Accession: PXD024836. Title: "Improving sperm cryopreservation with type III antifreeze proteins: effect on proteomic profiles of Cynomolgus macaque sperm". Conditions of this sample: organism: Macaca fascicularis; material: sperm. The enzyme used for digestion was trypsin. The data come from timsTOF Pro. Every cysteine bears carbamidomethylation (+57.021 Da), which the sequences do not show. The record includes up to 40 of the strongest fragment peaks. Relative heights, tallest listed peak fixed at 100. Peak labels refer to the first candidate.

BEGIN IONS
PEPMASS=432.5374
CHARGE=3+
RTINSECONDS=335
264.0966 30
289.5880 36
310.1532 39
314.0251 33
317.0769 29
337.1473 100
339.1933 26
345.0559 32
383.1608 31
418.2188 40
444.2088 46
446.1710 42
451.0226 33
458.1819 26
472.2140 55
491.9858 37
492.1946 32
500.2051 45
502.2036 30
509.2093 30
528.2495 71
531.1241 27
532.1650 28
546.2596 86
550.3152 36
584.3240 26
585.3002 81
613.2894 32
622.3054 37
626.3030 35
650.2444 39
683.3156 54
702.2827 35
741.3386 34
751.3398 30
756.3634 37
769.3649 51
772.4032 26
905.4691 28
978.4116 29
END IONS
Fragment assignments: y4 = 546.2596 | y5 +H = 683.3156 | b3 +QPE(-h2o) = 337.1473 | b4 +Y = 500.2051 | b5 +I = 613.2894 | y4-H2O = 528.2495 | a4 = 472.2140 | a5 = 585.3002 | int. HEQN = 509.2093
Possible peptides:
1) QPE(-h2o)YIHEQNR (0.30)
2) something else (0.70)
Neutral mass: 1294.590 Da